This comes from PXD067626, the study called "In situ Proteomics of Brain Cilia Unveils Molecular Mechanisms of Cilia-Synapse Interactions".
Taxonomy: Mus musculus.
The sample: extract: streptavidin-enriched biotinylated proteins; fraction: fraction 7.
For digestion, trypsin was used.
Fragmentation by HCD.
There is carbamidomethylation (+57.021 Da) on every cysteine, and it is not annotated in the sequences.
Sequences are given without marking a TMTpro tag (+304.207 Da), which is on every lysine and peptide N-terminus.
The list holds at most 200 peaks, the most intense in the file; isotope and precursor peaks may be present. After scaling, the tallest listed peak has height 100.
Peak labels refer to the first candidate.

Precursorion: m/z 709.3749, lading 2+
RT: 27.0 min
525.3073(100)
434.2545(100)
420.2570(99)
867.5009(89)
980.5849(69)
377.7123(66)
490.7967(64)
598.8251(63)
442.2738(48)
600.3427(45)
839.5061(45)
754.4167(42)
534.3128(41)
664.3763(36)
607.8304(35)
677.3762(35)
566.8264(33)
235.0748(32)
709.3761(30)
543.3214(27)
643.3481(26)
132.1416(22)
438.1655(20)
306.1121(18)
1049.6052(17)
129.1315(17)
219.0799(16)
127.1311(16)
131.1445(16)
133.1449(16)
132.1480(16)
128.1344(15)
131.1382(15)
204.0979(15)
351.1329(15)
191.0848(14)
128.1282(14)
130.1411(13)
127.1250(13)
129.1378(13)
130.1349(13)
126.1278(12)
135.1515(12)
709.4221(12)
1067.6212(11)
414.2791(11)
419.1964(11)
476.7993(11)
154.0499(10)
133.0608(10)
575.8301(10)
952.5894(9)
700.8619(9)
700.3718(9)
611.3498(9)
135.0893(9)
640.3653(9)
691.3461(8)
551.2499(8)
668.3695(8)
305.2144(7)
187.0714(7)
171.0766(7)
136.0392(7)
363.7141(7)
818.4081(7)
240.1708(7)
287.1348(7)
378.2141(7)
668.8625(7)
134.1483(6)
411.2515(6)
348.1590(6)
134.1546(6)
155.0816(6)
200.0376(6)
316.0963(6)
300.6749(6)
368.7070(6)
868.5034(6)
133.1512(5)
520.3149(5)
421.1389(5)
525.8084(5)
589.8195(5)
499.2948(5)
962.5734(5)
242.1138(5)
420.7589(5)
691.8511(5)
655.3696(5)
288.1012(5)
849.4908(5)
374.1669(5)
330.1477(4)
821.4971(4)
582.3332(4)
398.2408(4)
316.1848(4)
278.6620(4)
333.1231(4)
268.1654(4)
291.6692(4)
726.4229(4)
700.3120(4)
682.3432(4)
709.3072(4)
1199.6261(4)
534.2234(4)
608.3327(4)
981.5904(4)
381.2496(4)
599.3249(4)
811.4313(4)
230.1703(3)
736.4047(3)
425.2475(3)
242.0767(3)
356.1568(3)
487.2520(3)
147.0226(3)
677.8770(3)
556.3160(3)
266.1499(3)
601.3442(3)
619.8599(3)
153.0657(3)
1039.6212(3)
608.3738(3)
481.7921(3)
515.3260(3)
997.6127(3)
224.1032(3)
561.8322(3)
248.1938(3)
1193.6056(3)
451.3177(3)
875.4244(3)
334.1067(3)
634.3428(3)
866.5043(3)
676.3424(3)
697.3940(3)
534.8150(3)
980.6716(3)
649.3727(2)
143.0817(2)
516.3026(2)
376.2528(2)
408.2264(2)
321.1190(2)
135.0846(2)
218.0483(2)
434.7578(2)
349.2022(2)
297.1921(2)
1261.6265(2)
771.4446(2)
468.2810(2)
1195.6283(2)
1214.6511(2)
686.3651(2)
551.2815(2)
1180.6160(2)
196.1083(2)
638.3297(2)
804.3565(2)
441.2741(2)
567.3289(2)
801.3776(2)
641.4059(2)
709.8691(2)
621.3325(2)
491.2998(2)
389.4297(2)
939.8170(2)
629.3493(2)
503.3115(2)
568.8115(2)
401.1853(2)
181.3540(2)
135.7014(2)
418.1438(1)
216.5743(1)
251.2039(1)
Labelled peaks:
204.0979 y2+ +AN
351.1329 y3+ +M(+15.99)
438.1655 y4+ +S
551.2499 y5+ +L
818.4081 y8+ +PGL
875.4244 y9+ +G
442.2738 b1+ +H
543.3214 b2+ +T
600.3427 b3+ +G
697.3940 b4+ +P
754.4167 b5+ +G
377.7123 b5++
867.5009 b6+ +L
434.2545 b6++
980.5849 b7+ +L
490.7967 b7++
1067.6212 b8+ +S
534.3128 b8++
1214.6511 b9+ +M(+15.99)
607.8304 b9++
643.3481 b10++ +A
187.0714 y2-NH3+
287.1348 y3-CH4SO+
333.1231 y3-H2O+
334.1067 y3-NH3+
374.1669 y4-CH4SO+
421.1389 y4-NH3+
487.2520 y5-CH4SO+
534.2234 y5-NH3+
801.3776 y8-NH3+
811.4313 y9-CH4SO+
525.3073 b2-H2O+
582.3332 b3-H2O+
736.4047 b5-H2O+
368.7070 b5-H2O++
849.4908 b6-H2O+
425.2475 b6-H2O++
962.5734 b7-H2O+
481.7921 b7-H2O++
1049.6052 b8-H2O+
598.8251 b9-H2O++
634.3428 b10-H2O++
414.2791 a1+
515.3260 a2+
726.4229 a5+
839.5061 a6+
952.5894 a7+
1039.6212 a8+
677.3762 precursor-CH4SO++
700.3718 precursor-H2O++
700.8619 precursor-NH3++
709.3761 precursor++
155.0816 internal GP
191.0848 internal M(+15.99)A-CO
219.0799 internal M(+15.99)A
235.0748 internal SM(+15.99)
268.1654 internal PGL
288.1012 internal SM(+15.99)A-H2O
306.1121 internal SM(+15.99)A
330.1477 internal LSM(+15.99)-H2O
348.1590 internal LSM(+15.99)
381.2496 internal PGLL
419.1964 internal LSM(+15.99)A
468.2810 internal PGLLS
305.2144 tag ion
126.1278 reporter ion
127.1250 reporter ion
127.1311 reporter ion
128.1282 reporter ion
128.1344 reporter ion
129.1315 reporter ion
129.1378 reporter ion
130.1349 reporter ion
130.1411 reporter ion
131.1382 reporter ion
131.1445 reporter ion
132.1416 reporter ion
132.1480 reporter ion
133.1449 reporter ion
133.1512 reporter ion
134.1483 reporter ion
134.1546 reporter ion
135.1515 reporter ion
378.2141 b5++ M+1
434.7578 b6++ M+1
491.2998 b7++ M+1
534.8150 b8++ M+1
599.3249 b9-H2O++ M+1
601.3442 b3+ M+1
608.3327 b9++ M+1
677.8770 precursor-CH4SO++ M+1
868.5034 b6+ M+1
981.5904 b7+ M+1
Candidate: HTGPGLLSM(+15.99)AN
Confidence in the match: uncertain, 50%
Lower-ranked matches: HTGPGILSM(+15.99)AN, uncertain, 50%